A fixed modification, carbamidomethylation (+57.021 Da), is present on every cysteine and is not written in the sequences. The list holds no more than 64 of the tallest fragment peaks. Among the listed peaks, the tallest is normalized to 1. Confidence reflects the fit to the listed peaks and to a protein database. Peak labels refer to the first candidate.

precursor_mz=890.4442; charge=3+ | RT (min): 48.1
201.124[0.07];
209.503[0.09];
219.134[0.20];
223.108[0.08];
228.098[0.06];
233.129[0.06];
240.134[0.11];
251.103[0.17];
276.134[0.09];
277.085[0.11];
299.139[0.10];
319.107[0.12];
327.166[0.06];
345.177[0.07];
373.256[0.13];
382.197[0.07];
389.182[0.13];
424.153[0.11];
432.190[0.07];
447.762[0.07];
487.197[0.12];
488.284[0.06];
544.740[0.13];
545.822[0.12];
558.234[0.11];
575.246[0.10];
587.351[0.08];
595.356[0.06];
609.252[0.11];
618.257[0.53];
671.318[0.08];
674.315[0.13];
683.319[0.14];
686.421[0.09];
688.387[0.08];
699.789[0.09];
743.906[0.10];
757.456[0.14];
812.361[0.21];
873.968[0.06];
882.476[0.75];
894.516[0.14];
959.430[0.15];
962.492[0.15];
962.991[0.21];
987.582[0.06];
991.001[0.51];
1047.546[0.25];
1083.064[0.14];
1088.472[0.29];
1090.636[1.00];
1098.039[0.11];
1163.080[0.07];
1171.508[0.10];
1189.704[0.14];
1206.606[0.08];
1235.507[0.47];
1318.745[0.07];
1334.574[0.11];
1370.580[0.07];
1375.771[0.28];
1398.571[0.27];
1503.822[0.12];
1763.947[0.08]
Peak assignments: {"1090.636": "y10", "882.476": "y16(2+)", "991.001": "y18(2+)", "1375.771": "y13", "1047.546": "y19(2+)", "962.991": "y17(2+) iso1", "962.492": "y17(2+)", "757.456": "y7", "1189.704": "y11", "1083.064": "y20(2+)", "894.516": "y8", "389.182": "internal PYQ", "674.315": "internal PYQGEV", "373.256": "y3", "319.107": "internal SCA", "487.197": "b5-H2O", "545.822": "y10(2+)", "1503.822": "y14", "558.234": "b6-H2O", "240.134": "b3-H2O", "575.246": "internal PYQGE", "743.906": "y14-NH3(2+)", "686.421": "y6", "671.318": "b7-H2O", "688.387": "y13(2+)", "1763.947": "y16", "587.351": "y5", "432.190": "internal ISCA", "1163.080": "y21(2+)", "201.124": "internal SI", "1318.745": "y12", "345.177": "b4", "447.762": "y8(2+)", "488.284": "y4", "327.166": "b4-H2O", "873.968": "y16-NH3(2+)", "595.356": "y11(2+)"}
Candidate: GSISCALGCPYQGEVPVHAVVDVVR (0.99)
Formula: C115H185N33O36S2
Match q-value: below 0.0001
Protein: hydroxymethylglutaryl-CoA lyase (H16_A0186, Q0KF83)
Location: 140-164
Measured neutral mass: 2668.311 Da
Probably mixed in: M[Oxidation]TTHPVEFEM[Oxidation]YYSL/2 at m/z 890.38, with y2 219.134, y3 382.197, b6 683.319, b7 812.361, b8 959.430, b9 1088.472, b10 1235.507, b11 1398.571

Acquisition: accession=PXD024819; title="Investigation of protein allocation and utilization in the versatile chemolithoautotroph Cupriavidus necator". The origin of the sample is Cupriavidus necator H16. Sample conditions: strain: H16 (DSM 428); genome: GCA_000009285.2; material: whole cells; setting: chemostat steady state; medium: minimal medium, ammonium limitation (fructose carbon source); dilution rate: 0.25 per hour. The digesting enzyme was trypsin. Acquisition details: instrument Q Exactive HF, fragmentation HCD.